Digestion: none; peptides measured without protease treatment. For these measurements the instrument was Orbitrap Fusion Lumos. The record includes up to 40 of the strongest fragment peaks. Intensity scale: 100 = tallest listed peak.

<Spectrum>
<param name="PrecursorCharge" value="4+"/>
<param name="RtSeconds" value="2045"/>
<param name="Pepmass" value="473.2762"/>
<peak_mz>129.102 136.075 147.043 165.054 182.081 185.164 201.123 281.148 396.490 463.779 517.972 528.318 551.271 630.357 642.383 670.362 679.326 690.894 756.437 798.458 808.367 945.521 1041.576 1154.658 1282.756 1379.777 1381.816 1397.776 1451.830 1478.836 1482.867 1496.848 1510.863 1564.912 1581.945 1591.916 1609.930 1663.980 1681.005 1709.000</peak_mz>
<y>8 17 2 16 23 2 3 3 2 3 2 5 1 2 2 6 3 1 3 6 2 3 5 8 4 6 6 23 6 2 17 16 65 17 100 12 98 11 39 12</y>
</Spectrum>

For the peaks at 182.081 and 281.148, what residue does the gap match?
A difference of 99.067 is observed; it matches valine (V), residue mass 99.068.

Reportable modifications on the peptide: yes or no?
No reportable modification.

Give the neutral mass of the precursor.
The value is 1889.076 Da, the product of (m/z − 1.00728) and 4.

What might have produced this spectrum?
{"SPRGSGKKKDIKDLVVY": "99%"}

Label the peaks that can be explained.
mz,ion
136.08,immonium Y
182.08,y1
281.15,y2
463.78,b9++
670.36,b7
798.46,b8
1041.58,b10
1154.66,b11
1282.76,b12
1379.78,b13-H2O
1397.78,b13
1482.87,a14
1510.86,b14
1581.95,a15
1591.92,b15-H2O
1609.93,b15
1681.01,a16
1709.00,b16

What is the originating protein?
NF-kappa-B-repressing factor (NKRF, O15226, Homo sapiens), residues 429 to 445.

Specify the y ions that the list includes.
y1 and y2.